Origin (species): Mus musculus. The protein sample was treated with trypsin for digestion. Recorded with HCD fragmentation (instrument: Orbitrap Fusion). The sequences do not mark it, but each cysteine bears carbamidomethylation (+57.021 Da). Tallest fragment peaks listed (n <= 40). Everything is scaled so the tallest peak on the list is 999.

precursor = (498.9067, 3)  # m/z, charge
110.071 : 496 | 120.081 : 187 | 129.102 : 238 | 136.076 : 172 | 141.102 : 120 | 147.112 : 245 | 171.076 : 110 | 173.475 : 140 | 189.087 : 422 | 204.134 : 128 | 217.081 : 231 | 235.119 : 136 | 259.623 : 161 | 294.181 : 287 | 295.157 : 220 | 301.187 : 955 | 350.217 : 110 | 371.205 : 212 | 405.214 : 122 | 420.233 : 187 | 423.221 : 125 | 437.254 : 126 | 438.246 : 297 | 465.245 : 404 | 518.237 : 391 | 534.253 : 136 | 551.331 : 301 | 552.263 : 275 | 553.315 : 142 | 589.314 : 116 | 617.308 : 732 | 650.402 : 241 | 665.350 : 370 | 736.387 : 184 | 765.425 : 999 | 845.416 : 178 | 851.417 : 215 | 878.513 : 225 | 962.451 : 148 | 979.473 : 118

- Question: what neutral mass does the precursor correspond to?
  1493.698 Da, the result of (m/z minus 1.00728) times 3.

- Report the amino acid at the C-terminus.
  K (lysine).

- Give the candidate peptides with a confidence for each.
  SEGK(gg)QDALEEFK
How sure: very high, 99%
Close rivals: none

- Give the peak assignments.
  120.08 = imm(F); 129.10 = y1-H2O; 147.11 = y1; 189.09 = a2; 217.08 = b2; 294.18 = y2; 405.21 = y3-H2O; 423.22 = y3; 534.25 = y4-H2O; 552.26 = y4; 665.35 = y5; 736.39 = y6; 851.42 = y7; 962.45 = y8-NH3; 979.47 = y8

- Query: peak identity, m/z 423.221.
  m/z: 423.221 | Ion: y3 | Description: the last 3 residues (EFK), charge 1+

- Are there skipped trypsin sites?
  Missed sites: 0.